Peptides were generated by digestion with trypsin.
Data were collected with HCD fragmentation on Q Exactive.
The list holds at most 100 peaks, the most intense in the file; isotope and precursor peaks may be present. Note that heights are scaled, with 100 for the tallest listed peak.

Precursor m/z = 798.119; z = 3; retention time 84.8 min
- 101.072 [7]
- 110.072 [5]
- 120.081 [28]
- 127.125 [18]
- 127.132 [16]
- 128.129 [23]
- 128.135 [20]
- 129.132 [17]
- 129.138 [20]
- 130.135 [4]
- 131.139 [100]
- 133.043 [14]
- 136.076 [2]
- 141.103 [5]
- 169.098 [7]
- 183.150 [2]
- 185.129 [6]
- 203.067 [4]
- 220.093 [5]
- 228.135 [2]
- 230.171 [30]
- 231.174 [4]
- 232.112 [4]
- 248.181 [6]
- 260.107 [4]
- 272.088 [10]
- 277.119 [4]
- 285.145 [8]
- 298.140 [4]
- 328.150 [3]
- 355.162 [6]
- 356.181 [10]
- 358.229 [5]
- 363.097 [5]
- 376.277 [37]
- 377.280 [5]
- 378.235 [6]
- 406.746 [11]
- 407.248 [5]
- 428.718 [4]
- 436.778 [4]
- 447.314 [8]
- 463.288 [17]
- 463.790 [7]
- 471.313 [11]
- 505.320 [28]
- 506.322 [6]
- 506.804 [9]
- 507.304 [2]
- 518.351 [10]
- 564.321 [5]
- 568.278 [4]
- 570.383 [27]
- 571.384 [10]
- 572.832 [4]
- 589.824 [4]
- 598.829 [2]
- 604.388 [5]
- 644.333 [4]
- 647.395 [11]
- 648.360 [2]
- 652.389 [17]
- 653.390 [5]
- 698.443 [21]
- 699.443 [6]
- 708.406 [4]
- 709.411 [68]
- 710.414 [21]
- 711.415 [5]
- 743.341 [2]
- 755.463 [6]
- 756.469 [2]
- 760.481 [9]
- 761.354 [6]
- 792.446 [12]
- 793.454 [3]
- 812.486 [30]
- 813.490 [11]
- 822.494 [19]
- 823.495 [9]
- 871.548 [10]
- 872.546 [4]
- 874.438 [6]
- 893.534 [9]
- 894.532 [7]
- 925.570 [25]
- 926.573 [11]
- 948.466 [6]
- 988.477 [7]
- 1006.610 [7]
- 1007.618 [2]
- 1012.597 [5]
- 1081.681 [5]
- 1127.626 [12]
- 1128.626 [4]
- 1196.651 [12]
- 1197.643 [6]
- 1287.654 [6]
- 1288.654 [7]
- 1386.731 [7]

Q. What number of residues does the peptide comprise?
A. 18 amino acid residues.

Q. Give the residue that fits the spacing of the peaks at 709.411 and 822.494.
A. Delta = 113.083; match: leucine or isoleucine (L/I) (residue mass 113.084).

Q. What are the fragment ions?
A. [(101.072, "immonium Q"), (120.081, "immonium F"), (127.125, "reporter ion"), (127.132, "reporter ion"), (128.129, "reporter ion"), (128.135, "reporter ion"), (129.132, "reporter ion"), (129.138, "reporter ion"), (130.135, "reporter ion"), (131.139, "reporter ion"), (133.043, "immonium C(cam)"), (185.129, "internal LA"), (203.067, "internal SD"), (228.135, "internal VQ"), (230.171, "cleaved tag"), (231.174, "cleaved tag isotope"), (232.112, "internal C(+57.02)V-CO"), (260.107, "internal C(+57.02)V"), (277.119, "internal FE"), (358.229, "b1"), (363.097, "internal SDC(+57.02)"), (376.277, "y1"), (377.280, "y1 isotope"), (471.313, "b2"), (505.320, "y2"), (506.322, "y2 isotope"), (570.383, "b3"), (571.384, "b3 isotope"), (652.389, "y3"), (653.390, "y3 isotope"), (698.443, "b4"), (699.443, "b4 isotope"), (709.411, "y4"), (710.414, "y4 isotope"), (711.415, "y4 2nd isotope"), (755.463, "b5"), (756.469, "b5 isotope"), (792.446, "precursor-NH3(3+)"), (812.486, "b6"), (813.490, "b6 isotope"), (822.494, "y5"), (823.495, "y5 isotope"), (893.534, "y6"), (894.532, "y6 isotope"), (925.570, "b7"), (926.573, "b7 isotope"), (1006.610, "y7"), (1007.618, "y7 isotope"), (1012.597, "b8"), (1127.626, "b9"), (1128.626, "b9 isotope"), (1287.654, "b10"), (1288.654, "b10 isotope"), (1386.731, "b11")]

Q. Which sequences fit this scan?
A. (+229.16)-QLVQGGLSDC(+57.02)VLALGFEK(+229.16)
Confidence in the match: near certain

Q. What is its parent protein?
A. Sterol carrier protein 2 (scp2a, A0A669F3B1), residues 121 to 138.

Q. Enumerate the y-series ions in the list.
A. y1, y2, y3, y4, y5, y6 and y7.

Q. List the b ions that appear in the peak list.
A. b1, b2, b3, b4, b5, b6, b7, b8, b9, b10 and b11.